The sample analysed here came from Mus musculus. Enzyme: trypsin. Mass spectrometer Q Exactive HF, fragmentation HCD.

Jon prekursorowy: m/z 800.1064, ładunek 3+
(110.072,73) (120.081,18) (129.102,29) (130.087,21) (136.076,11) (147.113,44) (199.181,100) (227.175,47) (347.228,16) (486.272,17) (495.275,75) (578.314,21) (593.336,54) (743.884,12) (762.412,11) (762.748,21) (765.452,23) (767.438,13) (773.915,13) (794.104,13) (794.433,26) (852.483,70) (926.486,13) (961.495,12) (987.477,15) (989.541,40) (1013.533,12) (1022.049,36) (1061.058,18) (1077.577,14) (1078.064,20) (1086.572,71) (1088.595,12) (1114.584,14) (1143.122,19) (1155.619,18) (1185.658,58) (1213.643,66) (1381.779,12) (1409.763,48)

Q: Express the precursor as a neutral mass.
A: Evaluating 3 × (m/z − 1.00728) gives 2397.297 Da.

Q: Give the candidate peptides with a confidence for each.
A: LLEGEESRISVPVHSFASLSLK (prob. 99%)

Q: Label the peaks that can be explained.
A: 110.072 is imm(H), 120.081 is imm(F), 129.102 is y1-H2O, 130.087 is y1-NH3, 147.113 is y1, 199.181 is a2, 227.175 is b2, 347.228 is y3, 486.272 is y9-H2O(2+), 495.275 is y9(2+), 593.336 is y11(2+), 762.412 is y21(3+), 762.748 is y21(3+) 13C, 765.452 is y7, 773.915 is b14(2+), 794.104 is p-H2O(3+), 794.433 is p-NH3(3+), 852.483 is y8, 926.486 is b17(2+), 961.495 is b18-NH3(2+), 989.541 is y9, 1013.533 is y19-NH3(2+), 1022.049 is y19(2+), 1061.058 is b20-H2O(2+), 1078.064 is y20-NH3(2+), 1086.572 is y20(2+), 1114.584 is b10, 1143.122 is y21(2+), 1185.658 is y11, 1213.643 is b11, 1381.779 is a13, 1409.763 is b13